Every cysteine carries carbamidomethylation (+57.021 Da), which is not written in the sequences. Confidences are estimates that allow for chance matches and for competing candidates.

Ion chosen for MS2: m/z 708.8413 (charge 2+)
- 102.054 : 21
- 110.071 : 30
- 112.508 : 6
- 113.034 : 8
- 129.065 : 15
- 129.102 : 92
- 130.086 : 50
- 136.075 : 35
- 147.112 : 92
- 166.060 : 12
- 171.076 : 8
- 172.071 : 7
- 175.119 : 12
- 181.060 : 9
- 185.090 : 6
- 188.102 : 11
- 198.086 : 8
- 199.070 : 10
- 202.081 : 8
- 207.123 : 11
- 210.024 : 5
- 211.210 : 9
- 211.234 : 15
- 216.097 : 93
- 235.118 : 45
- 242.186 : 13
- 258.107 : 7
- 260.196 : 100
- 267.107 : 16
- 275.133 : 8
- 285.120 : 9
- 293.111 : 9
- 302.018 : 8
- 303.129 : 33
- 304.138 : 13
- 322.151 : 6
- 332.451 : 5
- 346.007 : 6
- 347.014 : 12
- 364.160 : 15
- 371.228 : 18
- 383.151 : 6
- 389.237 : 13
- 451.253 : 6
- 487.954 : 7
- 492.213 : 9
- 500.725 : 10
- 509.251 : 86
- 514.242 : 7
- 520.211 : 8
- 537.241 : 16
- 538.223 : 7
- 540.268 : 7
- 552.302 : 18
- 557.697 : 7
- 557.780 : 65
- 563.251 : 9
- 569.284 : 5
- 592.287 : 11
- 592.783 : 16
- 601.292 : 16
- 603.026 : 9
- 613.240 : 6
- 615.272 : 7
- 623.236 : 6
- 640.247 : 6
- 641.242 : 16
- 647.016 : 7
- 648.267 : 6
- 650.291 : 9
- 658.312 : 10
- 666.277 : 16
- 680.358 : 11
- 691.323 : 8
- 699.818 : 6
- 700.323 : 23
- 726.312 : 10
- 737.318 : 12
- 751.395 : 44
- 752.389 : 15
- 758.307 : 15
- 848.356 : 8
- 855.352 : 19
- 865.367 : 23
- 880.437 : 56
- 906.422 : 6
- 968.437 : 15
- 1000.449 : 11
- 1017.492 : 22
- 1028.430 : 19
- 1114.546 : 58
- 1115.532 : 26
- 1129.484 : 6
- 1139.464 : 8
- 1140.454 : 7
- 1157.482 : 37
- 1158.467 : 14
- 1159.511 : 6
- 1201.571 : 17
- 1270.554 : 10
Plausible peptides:
  TNSPHEAQYEIK (50%)
  TNSPHEAQYELK (50%)
I/L variants: identical fragment masses.
Identified fragments under the best match:
102.05 immonium E
110.07 immonium H
129.10 y1-H2O
130.09 y1-NH3
136.08 immonium Y
147.11 y1
185.09 internal SP
188.10 a2
198.09 b2-H2O
199.07 b2-NH3
202.08 internal NS
207.12 internal PH-CO
216.10 b2
235.12 internal PH
242.19 y2-H2O
260.20 y2
267.11 internal HE
275.13 a3
285.12 b3-H2O
293.11 internal YE
303.13 b3
304.14 internal SPH-H2O
322.15 internal SPH
364.16 internal PHE
371.23 y3-H2O
383.15 b4-NH3
389.24 y3
509.25 y8++
520.21 b5-NH3
537.24 b5
552.30 y4
557.78 y9++
563.25 internal PHEAQ
592.29 y10-H2O++
592.78 y10-NH3++
601.29 y10++
648.27 b6-H2O
658.31 y11++
666.28 b6
680.36 y5
700.32 parent-NH3++
726.31 internal PHEAQY
737.32 b7
751.40 y6
848.36 b8-NH3
865.37 b8
880.44 y7
1000.45 a9
1017.49 y8
1028.43 b9
1114.55 y9
1129.48 a10
1139.46 b10-H2O
1140.45 b10-NH3
1157.48 b10
1201.57 y10
1270.55 b11

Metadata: Digested with trypsin. Mass spectrometer: Q Exactive HF-X.